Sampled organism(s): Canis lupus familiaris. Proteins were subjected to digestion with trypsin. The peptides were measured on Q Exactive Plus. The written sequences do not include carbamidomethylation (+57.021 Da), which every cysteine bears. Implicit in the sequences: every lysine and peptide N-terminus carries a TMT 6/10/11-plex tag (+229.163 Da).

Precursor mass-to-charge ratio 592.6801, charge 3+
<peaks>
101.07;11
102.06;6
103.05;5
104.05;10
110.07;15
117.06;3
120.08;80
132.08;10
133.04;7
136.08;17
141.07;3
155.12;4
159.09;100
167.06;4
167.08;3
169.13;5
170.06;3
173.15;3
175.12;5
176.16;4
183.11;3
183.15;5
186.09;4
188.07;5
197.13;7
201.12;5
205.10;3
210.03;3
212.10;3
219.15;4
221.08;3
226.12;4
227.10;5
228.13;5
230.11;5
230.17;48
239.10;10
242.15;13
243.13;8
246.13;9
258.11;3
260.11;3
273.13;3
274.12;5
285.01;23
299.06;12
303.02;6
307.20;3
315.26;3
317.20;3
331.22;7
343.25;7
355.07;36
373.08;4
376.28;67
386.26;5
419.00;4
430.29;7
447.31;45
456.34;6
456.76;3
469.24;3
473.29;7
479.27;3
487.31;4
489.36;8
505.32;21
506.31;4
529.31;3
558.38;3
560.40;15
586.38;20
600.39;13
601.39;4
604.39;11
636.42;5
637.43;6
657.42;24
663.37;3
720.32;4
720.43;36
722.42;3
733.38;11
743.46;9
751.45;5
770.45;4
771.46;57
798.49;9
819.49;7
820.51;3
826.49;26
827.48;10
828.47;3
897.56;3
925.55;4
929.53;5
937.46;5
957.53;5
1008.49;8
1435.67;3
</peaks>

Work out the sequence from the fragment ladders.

The precursor's neutral mass is 1775.018 Da, given m/z 592.6801 and charge 3+.

Start at 19.018 (water plus a proton) and follow the y series from the C-terminus:
y1 376.28: +357.26 = K(+229.16)
y2 447.31: +71.03 = A
y3 560.40: +113.09 = L/I
y4 720.43: +160.03 = C(+57.02)
From the final y ion to the full peptide (MH+): 1055.60 = an unread stretch

Series: b; read from: N-terminus; start: a proton (1.007):
b? 386.26: +385.25 = possibly R, or G + V, after taking off the terminal +229.16
b? 473.29: +87.03 = S
b? 586.38: +113.09 = L/I
b? 657.42: +71.04 = A
b? 771.46: +114.04 = N
b? 957.53: +186.07 = W

Given the precursor mass, the b ion at 957.53 and the y ion at 720.43 break bonds that are 99.07 apart: V

Partial sequence: [gap 385.25]SLANWVCLAK. Leu and Ile weigh the same, so both are written L.

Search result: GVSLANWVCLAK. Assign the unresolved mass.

385.25 = (+229.16)-GV (calculated 385.253)
Whole peptide: calculated 1775.017 Da, measured 1775.018.

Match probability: 0.99
Labelled peaks: {"376.28": "y1", "447.31": "y2", "560.40": "y3", "720.43": "y4", "386.26": "b2", "473.29": "b3", "586.38": "b4", "657.42": "b5", "771.46": "b6", "957.53": "b7", "430.29": "y2-NH3", "558.38": "a4", "743.46": "a6", "133.04": "immonium C(cam)", "159.09": "immonium W", "230.17": "tag ion"}